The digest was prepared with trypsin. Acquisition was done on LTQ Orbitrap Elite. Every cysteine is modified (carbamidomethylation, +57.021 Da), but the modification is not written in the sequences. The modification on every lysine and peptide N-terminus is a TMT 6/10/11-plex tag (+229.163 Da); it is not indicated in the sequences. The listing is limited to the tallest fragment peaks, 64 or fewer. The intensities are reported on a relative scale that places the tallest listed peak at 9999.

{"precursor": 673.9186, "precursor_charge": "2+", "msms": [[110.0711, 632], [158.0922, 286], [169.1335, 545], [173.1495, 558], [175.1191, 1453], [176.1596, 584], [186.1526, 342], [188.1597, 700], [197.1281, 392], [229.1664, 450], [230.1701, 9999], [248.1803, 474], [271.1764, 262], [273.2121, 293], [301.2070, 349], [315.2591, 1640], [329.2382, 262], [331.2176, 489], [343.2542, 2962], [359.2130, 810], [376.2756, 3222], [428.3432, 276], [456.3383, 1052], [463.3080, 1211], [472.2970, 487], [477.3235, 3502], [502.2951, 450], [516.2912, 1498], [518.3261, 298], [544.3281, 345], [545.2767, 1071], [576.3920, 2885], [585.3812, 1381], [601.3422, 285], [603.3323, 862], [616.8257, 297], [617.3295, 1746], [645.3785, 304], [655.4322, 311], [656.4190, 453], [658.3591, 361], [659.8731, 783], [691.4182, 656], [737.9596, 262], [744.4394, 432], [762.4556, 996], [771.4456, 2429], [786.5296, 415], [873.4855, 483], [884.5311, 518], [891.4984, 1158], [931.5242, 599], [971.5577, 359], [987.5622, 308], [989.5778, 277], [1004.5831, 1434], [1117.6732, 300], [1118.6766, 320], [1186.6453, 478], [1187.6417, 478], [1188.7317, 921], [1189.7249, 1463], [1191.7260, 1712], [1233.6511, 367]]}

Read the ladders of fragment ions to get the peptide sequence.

Since the precursor at m/z 673.9186 has charge 2+, its neutral mass is 1345.823 Da.

y ions in order from the C-terminus, measured from water plus a proton (19.018):
y1 376.2756: +357.2578 = K(+229.16)
y2 463.3080: +87.0324 = S
y3 576.3920: +113.0840 = L/I
y4 691.4182: +115.0262 = D
y5 762.4556: +71.0374 = A
y6 891.4984: +129.0428 = E
y7 1004.5831: +113.0847 = L/I
Spacing between the final y ion and MH+: 342.25 = L/I with the terminal +229.16

b ladder (N-terminus first), start = proton (1.007):
b1 343.2542: +342.2469 = L/I with the terminal +229.16
b2 456.3383: +113.0841 = L/I
b3 585.3812: +129.0429 = E
b4 656.4190: +71.0378 = A
b5 771.4456: +115.0266 = D
b6 884.5311: +113.0855 = L/I
b7 971.5577: +87.0266 = S
The whole peptide (MH+ - H2O) lies 357.26 above the last b ion, matching K(+229.16)

The matched peptide is LIEADISK, calculated mass 1345.822 Da. Caveat: nothing in these steps tells L from I.

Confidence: 0.99
Annotated peaks: 230.1701 [intact tag], 315.2591 [a1], 343.2542 [b1], 376.2756 [y1], 428.3432 [a2], 456.3383 [b2], 463.3080 [y2], 576.3920 [y3], 585.3812 [b3], 656.4190 [b4], 691.4182 [y4], 744.4394 [y5-H2O], 762.4556 [y5], 771.4456 [b5], 873.4855 [y6-H2O], 884.5311 [b6], 891.4984 [y6], 971.5577 [b7], 987.5622 [y7-NH3], 1004.5831 [y7]